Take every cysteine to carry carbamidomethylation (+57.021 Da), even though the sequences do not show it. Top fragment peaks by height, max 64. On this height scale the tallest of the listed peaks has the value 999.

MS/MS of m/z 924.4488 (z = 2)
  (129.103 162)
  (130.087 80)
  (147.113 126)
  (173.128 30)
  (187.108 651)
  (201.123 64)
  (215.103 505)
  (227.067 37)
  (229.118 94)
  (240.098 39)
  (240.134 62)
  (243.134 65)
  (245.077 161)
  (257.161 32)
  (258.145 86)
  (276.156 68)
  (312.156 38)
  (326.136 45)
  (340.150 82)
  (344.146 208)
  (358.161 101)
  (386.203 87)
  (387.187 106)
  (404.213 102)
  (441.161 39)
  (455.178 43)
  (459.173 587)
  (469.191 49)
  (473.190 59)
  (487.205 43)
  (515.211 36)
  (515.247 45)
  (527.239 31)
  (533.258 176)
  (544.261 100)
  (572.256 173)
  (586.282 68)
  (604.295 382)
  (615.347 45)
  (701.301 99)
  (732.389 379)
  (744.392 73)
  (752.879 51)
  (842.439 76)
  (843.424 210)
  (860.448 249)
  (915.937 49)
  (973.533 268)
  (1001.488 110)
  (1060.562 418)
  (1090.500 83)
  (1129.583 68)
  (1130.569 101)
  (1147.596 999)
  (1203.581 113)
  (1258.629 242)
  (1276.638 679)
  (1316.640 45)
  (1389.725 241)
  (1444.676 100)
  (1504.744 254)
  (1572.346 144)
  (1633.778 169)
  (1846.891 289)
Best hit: DVEDLESSLQKAEQEK
Chance of being right: 99%
Mods: none; Elemental formula: C76H126N20O33; Share of listed intensity explained: 86%; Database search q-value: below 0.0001; Precursor neutral mass: 1846.883 Da; Residues the ladder does not order: D1-V2
Fragment matches: 1147.596 -> y(10), 1276.638 -> y(11), 187.108 -> a(2), 459.173 -> b(4), 215.103 -> b(2), 1060.562 -> y(9), 604.295 -> y(5), 732.389 -> y(6), 973.533 -> y(8), 1504.744 -> y(13), 860.448 -> y(7), 1258.629 -> y(11)-H2O, 1389.725 -> y(12), 843.424 -> y(7)-NH3, 344.146 -> b(3), 533.258 -> y(4), 572.256 -> b(5), 129.103 -> y(1)-H2O, 245.077 -> int(ED), 147.113 -> y(1), 387.187 -> y(3)-NH3, 404.213 -> y(3), 358.161 -> int(EDL), 1130.569 -> y(10)-NH3, 544.261 -> a(5), 1444.676 -> b(13), 701.301 -> b(6), 229.118 -> int(VE), 386.203 -> y(3)-H2O, 258.145 -> y(2)-H2O, 340.150 -> int(EDL-H2O), 130.087 -> y(1)-NH3, 842.439 -> y(7)-H2O, 586.282 -> y(5)-H2O, 276.156 -> y(2), 1129.583 -> y(10)-H2O, 243.134 -> int(LE), 201.123 -> int(SL), 752.879 -> y(13)^2+, 915.937 -> precursor-NH3^2+, 515.247 -> y(4)-H2O, 326.136 -> b(3)-H2O, 487.205 -> int(EDLE), 441.161 -> b(4)-H2O, 227.067 -> int(ED-H2O), 257.161 -> int(QK), 173.128 -> int(SL-CO)

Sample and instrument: Source species: Schistosoma mansoni. Recorded for this sample: material: esophageal fragment; time: adult, 45 days after mouse infection. Peptides were produced with trypsin as the protease.